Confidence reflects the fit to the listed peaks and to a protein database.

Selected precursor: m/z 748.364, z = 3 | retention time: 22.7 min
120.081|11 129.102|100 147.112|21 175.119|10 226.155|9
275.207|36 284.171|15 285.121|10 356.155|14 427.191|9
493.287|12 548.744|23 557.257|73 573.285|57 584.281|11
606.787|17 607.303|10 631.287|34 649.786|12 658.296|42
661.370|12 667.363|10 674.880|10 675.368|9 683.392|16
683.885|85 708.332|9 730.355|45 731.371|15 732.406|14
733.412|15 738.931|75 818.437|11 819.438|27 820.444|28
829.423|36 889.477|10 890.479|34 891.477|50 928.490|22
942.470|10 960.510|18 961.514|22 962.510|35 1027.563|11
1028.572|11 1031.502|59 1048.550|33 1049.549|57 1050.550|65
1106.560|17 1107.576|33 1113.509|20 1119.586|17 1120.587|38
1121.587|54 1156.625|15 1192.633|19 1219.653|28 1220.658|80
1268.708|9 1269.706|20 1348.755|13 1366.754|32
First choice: KGHAVNYNNDVCVVVSMEHK
Match probability: 90%
Formula: C95H151N29O30S2
Calculated monoisotopic mass: 2242.0623 Da
Share of listed intensity explained: 30%
Cleavages seen: 9 of 19
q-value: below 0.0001
Observed mass: 2242.070 Da
Stretches of unproven order: K1-V5, N6-D10, S16-E18
Interpreted peaks: 129.102 -> y1-H2O, 147.112 -> y1, 284.171 -> y2, 493.287 -> b5, 548.744 -> b10-NH3^2, 557.257 -> b10^2, 606.787 -> b11^2, 631.287 -> y5, 649.786 -> b12-NH3^2, 658.296 -> b12^2, 730.355 -> y6, 829.423 -> y7, 928.490 -> y8, 1031.502 -> y9, 1113.509 -> b10

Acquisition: Sample from Akkermansia muciniphila ATCC BAA-835. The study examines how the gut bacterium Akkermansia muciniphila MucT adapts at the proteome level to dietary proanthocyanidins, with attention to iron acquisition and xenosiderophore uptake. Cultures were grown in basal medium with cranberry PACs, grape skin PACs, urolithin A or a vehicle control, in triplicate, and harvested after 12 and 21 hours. Conditions of this sample: strain: MucT (ATCC BAA-835); material: cells; medium: basal medium; treatment: vehicle control; time: 21 h. The peptides come from proteins digested with trypsin. These are HCD spectra acquired on Orbitrap Exploris 480.